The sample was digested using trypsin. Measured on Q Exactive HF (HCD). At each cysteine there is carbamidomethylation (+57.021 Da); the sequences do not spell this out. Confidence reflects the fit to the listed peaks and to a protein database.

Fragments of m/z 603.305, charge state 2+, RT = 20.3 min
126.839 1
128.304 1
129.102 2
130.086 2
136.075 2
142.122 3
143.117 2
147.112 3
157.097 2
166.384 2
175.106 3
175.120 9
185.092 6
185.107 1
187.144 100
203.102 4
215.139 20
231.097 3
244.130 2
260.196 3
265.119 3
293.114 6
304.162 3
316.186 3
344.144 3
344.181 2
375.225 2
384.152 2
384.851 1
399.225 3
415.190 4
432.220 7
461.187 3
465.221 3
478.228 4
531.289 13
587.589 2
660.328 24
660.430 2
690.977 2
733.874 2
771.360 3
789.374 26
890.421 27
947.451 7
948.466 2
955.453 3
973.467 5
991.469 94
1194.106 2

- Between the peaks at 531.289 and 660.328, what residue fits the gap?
  The interval measures 129.039 and matches glutamate (E), residue mass 129.043.

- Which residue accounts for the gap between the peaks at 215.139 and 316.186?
  The interval measures 101.047 and matches threonine (T), residue mass 101.048.

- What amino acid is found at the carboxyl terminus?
  Arginine [R].

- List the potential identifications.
  - TITTEEVQER	0.99

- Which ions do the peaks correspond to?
  187.144 -> a2+, 991.469 -> y8+, 890.421 -> y7+, 789.374 -> y6+, 660.328 -> y5+, 215.139 -> b2+, 531.289 -> y4+, 175.120 -> y1+, 432.220 -> y3+, 185.092 -> internal TT-H2O, 973.467 -> y8-H2O+, 203.102 -> internal TT, 415.190 -> y3-NH3+, 231.097 -> internal TE, 316.186 -> b3+, 175.106 -> internal TT-CO, 771.360 -> y6-H2O+, 304.162 -> y2+, 461.187 -> internal TTEE, 399.225 -> b4-H2O+

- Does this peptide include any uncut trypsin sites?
  The peptide contains none.

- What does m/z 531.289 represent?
  The peak at m/z 531.289 belongs to y4+, i.e. the last 4 residues (VQER), charge 1+.

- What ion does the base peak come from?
  The peak at m/z 187.144 is assigned to a2+, which represents the first 2 residues (TI), charge 1+, minus CO.